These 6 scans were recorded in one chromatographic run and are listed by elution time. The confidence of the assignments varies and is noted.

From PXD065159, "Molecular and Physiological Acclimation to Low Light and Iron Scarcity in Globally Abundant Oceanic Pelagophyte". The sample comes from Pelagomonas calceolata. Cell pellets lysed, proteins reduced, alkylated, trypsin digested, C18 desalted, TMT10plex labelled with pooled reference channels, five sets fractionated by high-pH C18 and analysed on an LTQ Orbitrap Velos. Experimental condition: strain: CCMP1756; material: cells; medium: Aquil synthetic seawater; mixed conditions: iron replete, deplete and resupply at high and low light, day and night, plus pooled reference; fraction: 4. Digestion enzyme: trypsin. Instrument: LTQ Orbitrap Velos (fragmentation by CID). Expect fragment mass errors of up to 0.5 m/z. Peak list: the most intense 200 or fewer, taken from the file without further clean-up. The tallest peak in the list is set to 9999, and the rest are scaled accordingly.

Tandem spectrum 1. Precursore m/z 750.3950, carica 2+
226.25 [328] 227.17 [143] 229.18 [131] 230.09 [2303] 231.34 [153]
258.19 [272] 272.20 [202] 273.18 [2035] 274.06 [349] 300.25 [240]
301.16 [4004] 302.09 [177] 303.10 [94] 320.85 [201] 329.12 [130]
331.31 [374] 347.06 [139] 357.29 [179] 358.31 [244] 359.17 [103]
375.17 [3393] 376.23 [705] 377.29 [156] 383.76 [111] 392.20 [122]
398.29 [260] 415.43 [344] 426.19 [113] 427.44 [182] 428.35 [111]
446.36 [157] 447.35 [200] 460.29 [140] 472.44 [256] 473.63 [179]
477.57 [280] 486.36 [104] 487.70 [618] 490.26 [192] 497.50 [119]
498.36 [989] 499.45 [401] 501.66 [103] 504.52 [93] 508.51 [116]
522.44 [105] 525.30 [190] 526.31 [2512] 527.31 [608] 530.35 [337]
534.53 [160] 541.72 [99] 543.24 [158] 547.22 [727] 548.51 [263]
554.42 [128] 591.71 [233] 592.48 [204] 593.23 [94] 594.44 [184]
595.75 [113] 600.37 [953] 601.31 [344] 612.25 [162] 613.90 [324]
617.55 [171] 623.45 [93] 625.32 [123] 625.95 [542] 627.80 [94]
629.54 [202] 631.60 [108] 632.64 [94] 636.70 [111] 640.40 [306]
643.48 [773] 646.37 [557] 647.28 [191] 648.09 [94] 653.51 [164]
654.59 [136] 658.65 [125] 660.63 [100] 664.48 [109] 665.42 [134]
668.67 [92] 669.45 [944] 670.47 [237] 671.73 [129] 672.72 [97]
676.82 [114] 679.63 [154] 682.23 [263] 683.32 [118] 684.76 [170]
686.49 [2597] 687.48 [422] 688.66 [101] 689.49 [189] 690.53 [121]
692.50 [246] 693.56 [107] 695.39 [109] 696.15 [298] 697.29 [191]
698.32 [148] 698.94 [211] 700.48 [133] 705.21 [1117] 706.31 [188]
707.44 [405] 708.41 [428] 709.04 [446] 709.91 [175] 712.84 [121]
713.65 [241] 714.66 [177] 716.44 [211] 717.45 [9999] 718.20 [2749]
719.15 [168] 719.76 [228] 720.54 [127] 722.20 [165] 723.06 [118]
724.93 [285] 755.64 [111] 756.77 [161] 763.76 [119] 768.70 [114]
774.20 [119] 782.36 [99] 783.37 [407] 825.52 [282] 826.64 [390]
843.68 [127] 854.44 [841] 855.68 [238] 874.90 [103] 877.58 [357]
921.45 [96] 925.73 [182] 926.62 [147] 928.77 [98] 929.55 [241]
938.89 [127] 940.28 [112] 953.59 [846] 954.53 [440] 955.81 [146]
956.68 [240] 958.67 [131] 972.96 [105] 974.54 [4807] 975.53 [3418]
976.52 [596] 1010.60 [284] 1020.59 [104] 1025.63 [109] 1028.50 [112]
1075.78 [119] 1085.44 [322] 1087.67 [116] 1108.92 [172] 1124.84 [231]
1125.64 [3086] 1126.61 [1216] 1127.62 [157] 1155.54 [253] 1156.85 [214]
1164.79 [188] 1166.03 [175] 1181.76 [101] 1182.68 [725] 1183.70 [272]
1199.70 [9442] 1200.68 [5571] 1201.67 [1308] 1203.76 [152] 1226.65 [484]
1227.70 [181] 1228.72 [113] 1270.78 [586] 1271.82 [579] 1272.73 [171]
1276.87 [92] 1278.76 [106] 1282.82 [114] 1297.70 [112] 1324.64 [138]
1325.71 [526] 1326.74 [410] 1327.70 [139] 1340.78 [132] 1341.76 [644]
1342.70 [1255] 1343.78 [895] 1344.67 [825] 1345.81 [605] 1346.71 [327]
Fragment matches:
mz,ion
375.17,y3+
547.22,y5+
646.37,y6+
717.45,y7+
877.58,y8+
974.54,y9+
1199.70,y11+
600.37,y11++
301.16,b1+
398.29,b2+
526.31,b3+
783.37,b5+
854.44,b6+
953.59,b7+
1010.60,b8+
1125.64,b9+
1226.65,b10+
1325.71,b11+
358.31,y3-NH3+
530.35,y5-NH3+
1182.68,y11-NH3+
273.18,a1+
498.36,a3+
376.23,y3+ isotope
527.31,b3+ isotope
647.28,y6+ isotope
954.53,b7+ isotope
975.53,y9+ isotope
1126.61,b9+ isotope
1183.70,y11-NH3+ isotope
1200.68,y11+ isotope
1227.70,b10+ isotope
1326.74,b11+ isotope
Interpretation: (+229.16)-APQPC(+57.02)AVGDTVR
Assignment confidence: firm
Modifications: a TMT 6/10/11-plex tag on the N-terminus and carbamidomethylation on C5; Bonds covered: 11 of 11; From protein: 20 kDa chaperonin, chloroplastic (PCAL00307_LOCUS12049, A0A6S8V3T8); Residues: 203-214; Taxon: Pelagomonas calceolata; Observed mass: 1498.775 Da; Order not fixed by the main ion series: none

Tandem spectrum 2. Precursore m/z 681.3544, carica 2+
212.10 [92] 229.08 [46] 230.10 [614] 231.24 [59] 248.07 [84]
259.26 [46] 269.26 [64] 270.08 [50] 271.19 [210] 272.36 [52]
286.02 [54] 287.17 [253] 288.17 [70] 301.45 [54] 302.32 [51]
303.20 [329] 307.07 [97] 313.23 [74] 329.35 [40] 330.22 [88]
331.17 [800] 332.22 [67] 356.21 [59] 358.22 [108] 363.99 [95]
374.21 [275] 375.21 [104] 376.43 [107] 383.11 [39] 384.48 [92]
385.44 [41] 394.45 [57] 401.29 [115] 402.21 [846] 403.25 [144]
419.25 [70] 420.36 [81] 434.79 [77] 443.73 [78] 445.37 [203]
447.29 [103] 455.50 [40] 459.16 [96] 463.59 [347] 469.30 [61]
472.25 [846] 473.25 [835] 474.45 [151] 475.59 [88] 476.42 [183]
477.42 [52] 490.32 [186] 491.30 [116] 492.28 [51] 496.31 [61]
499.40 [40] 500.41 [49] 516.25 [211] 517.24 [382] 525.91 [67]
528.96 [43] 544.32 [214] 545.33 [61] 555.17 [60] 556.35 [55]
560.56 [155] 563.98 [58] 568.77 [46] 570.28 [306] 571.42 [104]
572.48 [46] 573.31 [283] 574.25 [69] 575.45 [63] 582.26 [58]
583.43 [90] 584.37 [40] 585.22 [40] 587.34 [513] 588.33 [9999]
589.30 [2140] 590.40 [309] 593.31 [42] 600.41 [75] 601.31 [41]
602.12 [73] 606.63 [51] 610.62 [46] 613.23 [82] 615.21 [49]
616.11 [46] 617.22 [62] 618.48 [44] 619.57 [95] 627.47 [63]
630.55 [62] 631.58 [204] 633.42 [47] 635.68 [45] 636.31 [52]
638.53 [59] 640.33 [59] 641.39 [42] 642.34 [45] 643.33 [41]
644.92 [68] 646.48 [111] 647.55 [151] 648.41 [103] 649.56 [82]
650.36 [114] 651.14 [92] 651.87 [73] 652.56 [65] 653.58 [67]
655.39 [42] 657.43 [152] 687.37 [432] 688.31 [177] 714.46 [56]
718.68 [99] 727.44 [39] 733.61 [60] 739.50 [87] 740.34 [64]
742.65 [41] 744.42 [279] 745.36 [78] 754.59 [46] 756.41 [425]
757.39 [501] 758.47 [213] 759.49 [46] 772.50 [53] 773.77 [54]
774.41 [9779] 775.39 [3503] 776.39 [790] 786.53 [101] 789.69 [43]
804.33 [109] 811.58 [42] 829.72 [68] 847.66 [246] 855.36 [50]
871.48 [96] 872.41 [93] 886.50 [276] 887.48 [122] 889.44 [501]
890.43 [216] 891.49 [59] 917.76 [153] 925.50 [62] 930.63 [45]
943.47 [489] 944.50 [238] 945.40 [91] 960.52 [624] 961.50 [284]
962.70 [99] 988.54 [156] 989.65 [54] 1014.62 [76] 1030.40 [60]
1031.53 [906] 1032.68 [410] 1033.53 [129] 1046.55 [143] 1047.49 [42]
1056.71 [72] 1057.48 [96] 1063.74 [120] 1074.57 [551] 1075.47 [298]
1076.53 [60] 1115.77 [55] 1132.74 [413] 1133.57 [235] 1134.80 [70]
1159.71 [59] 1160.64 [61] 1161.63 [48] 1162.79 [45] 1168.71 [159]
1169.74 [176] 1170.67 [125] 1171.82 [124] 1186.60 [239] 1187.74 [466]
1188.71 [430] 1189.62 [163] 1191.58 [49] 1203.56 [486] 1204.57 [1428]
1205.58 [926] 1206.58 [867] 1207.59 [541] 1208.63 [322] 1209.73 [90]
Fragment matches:
mz,ion
687.37,y6+
774.41,y7+
889.44,y8+
960.52,y9+
1031.53,y10+
516.25,y10++
331.17,b1+
588.33,b4+
886.50,b7+
1074.57,b9+
1187.74,b10+
271.19,y2-NH3+
573.31,y5-NH3+
756.41,y7-H2O+
757.39,y7-NH3+
570.28,b4-H2O+
303.20,a1+
374.21,a2+
744.42,a6+
402.21,b2+ or y3-NH3+
571.42,b4-H2O+ isotope
574.25,y5-NH3+ isotope
589.30,b4+ isotope
688.31,y6+ isotope
758.47,y7-NH3+ isotope
775.39,y7+ isotope
887.48,b7+ isotope
890.43,y8+ isotope
961.50,y9+ isotope
1032.68,y10+ isotope
1075.47,b9+ isotope
1188.71,b10+ isotope
Interpretation: (+229.16)-TAADSPNGMLR
Assignment confidence: firm
Modifications: a TMT 6/10/11-plex tag on the N-terminus; Bonds covered: 8 of 10; From protein: Clathrin heavy chain (PECAL_2P25400, A0A8J2SD23); Residues: 387-397; Taxon: Pelagomonas calceolata; Observed mass: 1360.694 Da; Order not fixed by the main ion series: P6-N7, G8-M9

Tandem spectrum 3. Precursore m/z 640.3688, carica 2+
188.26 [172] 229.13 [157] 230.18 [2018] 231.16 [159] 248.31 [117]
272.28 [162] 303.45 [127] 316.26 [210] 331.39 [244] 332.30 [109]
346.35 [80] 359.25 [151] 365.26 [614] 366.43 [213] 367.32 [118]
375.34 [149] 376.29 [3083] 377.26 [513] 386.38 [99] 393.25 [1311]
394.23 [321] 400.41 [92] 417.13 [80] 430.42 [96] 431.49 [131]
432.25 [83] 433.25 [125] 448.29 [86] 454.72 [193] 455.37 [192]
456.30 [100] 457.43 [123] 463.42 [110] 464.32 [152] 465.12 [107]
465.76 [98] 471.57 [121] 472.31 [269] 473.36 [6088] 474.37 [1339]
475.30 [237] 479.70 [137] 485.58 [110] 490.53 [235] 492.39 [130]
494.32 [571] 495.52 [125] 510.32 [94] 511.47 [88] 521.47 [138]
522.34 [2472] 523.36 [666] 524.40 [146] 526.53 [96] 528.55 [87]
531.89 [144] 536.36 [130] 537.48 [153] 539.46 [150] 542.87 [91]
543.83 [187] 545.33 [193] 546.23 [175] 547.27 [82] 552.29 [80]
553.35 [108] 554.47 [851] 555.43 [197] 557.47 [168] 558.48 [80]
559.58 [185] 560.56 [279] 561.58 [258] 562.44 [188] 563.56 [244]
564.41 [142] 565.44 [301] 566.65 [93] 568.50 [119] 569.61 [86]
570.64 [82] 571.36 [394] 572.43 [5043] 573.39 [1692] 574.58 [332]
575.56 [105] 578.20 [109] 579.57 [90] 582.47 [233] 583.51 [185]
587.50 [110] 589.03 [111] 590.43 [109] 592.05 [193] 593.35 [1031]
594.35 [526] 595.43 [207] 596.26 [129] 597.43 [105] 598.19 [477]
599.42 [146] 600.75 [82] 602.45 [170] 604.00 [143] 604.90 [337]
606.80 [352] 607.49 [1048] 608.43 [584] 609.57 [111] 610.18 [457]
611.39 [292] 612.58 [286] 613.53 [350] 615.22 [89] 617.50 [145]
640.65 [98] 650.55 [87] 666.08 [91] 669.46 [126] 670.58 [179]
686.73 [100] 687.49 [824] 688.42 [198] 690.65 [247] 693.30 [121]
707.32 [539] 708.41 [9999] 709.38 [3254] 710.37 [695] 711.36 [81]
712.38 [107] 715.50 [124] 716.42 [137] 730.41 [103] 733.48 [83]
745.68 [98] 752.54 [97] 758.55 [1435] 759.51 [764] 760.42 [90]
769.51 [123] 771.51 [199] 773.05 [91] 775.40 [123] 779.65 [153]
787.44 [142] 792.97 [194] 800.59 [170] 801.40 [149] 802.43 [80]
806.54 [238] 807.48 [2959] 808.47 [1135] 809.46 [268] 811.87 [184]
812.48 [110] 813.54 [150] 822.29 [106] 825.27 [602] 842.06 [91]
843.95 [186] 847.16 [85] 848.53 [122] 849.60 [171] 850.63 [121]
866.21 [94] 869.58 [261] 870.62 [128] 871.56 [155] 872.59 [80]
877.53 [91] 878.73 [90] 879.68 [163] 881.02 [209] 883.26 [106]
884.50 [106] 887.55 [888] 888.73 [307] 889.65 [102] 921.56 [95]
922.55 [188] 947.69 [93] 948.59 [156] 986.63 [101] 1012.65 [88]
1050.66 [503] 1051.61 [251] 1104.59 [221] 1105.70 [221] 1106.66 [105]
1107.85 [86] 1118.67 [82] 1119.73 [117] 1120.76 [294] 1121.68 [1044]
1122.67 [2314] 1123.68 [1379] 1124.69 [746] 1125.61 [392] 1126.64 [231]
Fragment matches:
mz,ion
376.29,y1+
473.36,y2+
572.43,y3+
687.49,y4+
758.55,y5+
887.55,y6+
393.25,b1+
522.34,b2+
593.35,b3+
708.41,b4+
807.48,b5+
554.47,y3-H2O+
869.58,y6-H2O+
365.26,a1+
494.32,a2+
565.44,a3+
377.26,y1+ isotope
394.23,b1+ isotope
474.37,y2+ isotope
523.36,b2+ isotope
555.43,y3-H2O+ isotope
573.39,y3+ isotope
594.35,b3+ isotope
688.42,y4+ isotope
709.38,b4+ isotope
759.51,y5+ isotope
808.47,b5+ isotope
870.62,y6-H2O+ isotope
888.73,y6+ isotope
Interpretation: (+229.16)-YEADVPK(+229.16)
Assignment confidence: firm
Modifications: a TMT 6/10/11-plex tag on the N-terminus and a TMT 6/10/11-plex tag on K7; Bonds covered: 6 of 6; From protein: Sulfatase N-terminal domain-containing protein (PCAL00307_LOCUS10466, A0A7S3ZVJ1); Residues: 574-580; Taxon: Pelagomonas calceolata; Observed mass: 1278.723 Da; Order not fixed by the main ion series: none

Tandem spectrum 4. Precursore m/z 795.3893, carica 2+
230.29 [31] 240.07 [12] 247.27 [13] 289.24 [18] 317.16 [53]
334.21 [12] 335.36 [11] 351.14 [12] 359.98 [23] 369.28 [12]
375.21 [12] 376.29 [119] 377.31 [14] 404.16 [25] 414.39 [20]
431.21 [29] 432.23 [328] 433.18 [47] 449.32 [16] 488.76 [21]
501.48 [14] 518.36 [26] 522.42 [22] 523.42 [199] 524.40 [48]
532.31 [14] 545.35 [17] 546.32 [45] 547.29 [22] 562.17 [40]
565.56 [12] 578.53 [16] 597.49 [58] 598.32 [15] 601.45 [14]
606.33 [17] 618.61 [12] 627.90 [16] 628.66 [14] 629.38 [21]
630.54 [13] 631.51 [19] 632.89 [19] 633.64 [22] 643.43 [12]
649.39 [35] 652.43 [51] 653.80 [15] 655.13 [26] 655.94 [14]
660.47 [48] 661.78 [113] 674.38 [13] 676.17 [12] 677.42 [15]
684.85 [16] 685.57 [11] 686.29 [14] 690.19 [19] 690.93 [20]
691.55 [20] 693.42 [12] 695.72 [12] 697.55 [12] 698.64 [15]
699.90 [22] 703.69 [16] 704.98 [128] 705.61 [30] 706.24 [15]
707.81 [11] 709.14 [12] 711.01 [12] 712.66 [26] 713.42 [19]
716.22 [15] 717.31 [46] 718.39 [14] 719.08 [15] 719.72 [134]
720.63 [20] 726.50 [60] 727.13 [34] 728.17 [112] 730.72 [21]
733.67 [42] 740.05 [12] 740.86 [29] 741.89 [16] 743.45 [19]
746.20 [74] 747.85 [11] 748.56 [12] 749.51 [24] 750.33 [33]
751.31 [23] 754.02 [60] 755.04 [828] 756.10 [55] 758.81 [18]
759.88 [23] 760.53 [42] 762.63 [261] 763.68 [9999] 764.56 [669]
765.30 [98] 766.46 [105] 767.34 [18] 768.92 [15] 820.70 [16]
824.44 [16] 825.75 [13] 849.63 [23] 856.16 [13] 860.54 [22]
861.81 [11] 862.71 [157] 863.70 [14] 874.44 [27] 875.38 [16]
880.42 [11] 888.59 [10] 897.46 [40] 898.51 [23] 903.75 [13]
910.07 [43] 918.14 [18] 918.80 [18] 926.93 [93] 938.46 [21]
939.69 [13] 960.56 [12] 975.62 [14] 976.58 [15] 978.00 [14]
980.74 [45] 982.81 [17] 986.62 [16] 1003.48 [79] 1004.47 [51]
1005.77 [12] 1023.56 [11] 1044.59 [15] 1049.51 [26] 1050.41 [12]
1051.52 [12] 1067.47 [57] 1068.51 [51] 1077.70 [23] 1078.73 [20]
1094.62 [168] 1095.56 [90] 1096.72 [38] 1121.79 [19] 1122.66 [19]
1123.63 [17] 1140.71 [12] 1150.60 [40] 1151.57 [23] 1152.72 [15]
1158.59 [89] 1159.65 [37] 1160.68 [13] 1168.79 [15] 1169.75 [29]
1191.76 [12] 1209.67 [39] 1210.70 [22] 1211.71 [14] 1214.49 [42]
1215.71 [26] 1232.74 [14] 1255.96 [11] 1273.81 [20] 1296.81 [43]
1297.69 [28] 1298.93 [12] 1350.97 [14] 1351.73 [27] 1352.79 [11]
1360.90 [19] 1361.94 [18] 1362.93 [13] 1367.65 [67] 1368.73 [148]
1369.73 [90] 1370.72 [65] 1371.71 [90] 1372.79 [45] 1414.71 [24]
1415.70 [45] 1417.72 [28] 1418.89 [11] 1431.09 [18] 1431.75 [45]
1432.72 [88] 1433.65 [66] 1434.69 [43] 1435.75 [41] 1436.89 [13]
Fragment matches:
mz,ion
432.23,b2+
433.18,b2+ isotope
Interpretation: (+229.16)-SDNMM(+15.99)NEFK(+229.16)
Assignment confidence: tentative
Other candidates: (+229.16)-SDNM(+15.99)MNEFK(+229.16) [tentative]
From protein: Cation-transporting P-type ATPase N-terminal domain-containing protein (PECAL_6P04890, A0A8J2T1N8); Residues: 139-147; Taxon: Pelagomonas calceolata; Observed mass: 1588.764 Da

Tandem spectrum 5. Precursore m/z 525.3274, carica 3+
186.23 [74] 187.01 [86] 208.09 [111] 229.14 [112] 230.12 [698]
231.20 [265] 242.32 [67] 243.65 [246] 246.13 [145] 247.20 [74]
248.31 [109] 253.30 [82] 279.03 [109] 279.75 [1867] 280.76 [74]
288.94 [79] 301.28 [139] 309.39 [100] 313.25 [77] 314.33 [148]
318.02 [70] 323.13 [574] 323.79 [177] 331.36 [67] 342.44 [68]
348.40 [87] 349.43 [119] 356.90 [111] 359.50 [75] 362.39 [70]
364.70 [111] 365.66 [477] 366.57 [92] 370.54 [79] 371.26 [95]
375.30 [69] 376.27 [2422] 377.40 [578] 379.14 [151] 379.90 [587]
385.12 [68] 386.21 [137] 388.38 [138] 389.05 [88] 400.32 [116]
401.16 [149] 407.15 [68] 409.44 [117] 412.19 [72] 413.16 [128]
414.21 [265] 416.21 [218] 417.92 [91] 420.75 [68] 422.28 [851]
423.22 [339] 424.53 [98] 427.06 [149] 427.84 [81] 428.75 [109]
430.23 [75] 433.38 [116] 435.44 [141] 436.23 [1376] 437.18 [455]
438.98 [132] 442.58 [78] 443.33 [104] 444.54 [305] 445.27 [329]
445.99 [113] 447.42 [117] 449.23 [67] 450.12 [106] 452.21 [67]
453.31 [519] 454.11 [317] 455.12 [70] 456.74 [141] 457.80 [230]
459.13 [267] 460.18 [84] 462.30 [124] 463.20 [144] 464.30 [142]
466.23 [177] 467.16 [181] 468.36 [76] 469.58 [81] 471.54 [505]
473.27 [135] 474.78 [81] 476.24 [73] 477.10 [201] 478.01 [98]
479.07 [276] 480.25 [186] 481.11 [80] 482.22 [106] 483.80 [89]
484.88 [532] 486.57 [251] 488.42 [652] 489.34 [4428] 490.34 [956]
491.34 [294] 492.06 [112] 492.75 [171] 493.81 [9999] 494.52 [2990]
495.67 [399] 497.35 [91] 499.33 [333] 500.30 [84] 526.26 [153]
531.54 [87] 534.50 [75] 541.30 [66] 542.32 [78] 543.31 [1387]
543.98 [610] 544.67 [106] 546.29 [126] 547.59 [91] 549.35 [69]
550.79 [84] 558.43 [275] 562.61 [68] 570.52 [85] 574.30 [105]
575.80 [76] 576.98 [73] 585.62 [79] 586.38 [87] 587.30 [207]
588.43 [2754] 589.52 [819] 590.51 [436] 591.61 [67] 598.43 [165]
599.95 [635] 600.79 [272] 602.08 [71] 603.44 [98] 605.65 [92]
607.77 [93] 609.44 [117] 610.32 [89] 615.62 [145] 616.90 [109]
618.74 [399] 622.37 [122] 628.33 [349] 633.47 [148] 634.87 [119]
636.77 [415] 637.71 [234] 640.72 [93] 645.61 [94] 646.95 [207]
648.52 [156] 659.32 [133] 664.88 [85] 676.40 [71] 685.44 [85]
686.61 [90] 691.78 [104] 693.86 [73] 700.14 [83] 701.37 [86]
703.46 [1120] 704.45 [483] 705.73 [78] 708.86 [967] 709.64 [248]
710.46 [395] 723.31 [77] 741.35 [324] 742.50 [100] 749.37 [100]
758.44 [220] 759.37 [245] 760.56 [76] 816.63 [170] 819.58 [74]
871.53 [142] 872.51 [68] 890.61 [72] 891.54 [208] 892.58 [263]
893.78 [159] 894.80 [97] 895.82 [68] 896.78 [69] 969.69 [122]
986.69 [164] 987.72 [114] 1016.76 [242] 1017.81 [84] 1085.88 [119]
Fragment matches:
mz,ion
376.27,y1+
489.34,y2+
588.43,y3+
703.46,y4+
1016.76,y7+
558.43,b3+
279.75,b3++
758.44,b5+
379.90,b5++
436.23,b6++
493.81,b7++
543.31,b8++
599.95,b9++
628.33,b4-NH3+
377.40,y1+ isotope
490.34,y2+ isotope
589.52,y3+ isotope
704.45,y4+ isotope
1017.81,y7+ isotope
Interpretation: (+229.16)-RGDSLLDVIK(+229.16)
Assignment confidence: firm
Modifications: a TMT 6/10/11-plex tag on the N-terminus and a TMT 6/10/11-plex tag on K10; Bonds covered: 6 of 9; From protein: Malic enzyme (PECAL_2P04230, A0A8J2WU77); Residues: 422-431; Taxon: Pelagomonas calceolata; Observed mass: 1572.960 Da; Order not fixed by the main ion series: R1-D3, S4-L5

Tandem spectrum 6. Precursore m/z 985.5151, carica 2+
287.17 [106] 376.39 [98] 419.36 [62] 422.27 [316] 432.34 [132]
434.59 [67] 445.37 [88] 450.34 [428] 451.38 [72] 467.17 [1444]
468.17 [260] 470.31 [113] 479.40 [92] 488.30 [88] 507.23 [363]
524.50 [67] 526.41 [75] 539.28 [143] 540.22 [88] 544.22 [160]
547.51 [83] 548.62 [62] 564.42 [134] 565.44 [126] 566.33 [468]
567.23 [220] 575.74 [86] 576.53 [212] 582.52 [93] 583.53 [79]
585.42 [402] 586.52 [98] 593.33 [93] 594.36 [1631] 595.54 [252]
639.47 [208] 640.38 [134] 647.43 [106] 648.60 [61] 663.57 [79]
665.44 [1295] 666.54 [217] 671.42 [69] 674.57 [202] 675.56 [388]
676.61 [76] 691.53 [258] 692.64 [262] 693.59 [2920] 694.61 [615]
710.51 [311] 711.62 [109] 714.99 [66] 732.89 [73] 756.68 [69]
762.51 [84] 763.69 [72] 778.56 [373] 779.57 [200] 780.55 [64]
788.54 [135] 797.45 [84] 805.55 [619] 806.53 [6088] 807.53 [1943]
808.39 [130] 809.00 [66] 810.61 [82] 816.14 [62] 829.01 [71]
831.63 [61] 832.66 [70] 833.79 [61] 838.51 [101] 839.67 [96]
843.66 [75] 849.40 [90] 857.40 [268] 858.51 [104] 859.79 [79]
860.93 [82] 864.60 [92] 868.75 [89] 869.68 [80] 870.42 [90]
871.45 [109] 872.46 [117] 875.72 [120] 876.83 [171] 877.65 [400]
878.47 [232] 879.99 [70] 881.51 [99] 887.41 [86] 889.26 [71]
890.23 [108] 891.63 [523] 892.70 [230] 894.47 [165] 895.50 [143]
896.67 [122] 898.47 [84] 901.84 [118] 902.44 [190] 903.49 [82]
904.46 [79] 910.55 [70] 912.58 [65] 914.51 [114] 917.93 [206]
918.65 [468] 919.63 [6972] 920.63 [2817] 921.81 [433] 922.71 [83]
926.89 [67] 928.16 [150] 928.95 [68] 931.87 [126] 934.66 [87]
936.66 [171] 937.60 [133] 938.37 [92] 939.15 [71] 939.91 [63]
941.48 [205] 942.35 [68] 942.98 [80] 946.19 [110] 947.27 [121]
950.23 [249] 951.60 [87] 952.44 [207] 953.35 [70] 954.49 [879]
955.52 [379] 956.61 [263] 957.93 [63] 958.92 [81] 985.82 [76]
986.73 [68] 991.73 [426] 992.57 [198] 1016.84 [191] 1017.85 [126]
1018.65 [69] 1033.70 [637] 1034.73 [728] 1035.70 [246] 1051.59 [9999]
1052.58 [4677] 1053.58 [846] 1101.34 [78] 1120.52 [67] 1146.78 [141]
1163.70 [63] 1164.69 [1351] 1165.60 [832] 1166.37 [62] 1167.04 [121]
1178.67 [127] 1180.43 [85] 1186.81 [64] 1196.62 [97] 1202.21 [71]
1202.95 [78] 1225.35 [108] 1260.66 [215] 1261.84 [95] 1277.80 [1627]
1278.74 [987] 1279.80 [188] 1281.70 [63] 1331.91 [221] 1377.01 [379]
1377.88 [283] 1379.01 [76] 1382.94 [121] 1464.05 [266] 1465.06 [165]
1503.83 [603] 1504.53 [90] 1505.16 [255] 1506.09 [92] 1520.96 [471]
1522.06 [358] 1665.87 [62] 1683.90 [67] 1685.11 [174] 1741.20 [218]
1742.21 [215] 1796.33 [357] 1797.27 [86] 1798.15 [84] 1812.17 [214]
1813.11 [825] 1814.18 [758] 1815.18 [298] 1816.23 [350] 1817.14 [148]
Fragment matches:
mz,ion
467.17,y3+
710.51,y6+
857.40,y7+
954.49,y8+
1051.59,y9+
1164.69,y10+
1277.80,y11+
1520.96,y14+
450.34,b2+
507.23,b3+
594.36,b4+
693.59,b5+
806.53,b6+
919.63,b7+
1331.91,b11+
675.56,b5-H2O+
422.27,a2+
566.33,a4+
665.44,a5+
778.56,a6+
891.63,a7+
451.38,b2+ isotope
468.17,y3+ isotope
595.54,b4+ isotope
676.61,b5-H2O+ isotope
694.61,b5+ isotope
711.62,y6+ isotope
807.53,b6+ isotope
858.51,y7+ isotope
920.63,b7+ isotope
955.52,y8+ isotope
1052.58,y9+ isotope
1165.60,y10+ isotope
1278.74,y11+ isotope
1522.06,y14+ isotope
Interpretation: (+229.16)-GYGSVLLPPFAGDYER
Assignment confidence: firm
Modifications: a TMT 6/10/11-plex tag on the N-terminus; Bonds covered: 11 of 15; From protein: B9 domain-containing protein 1 (PECAL_4P08470, A0A8J2WZC0); Residues: 149-164; Taxon: Pelagomonas calceolata; Observed mass: 1969.016 Da; Order not fixed by the main ion series: G1-Y2, G12-D13, Y14-R16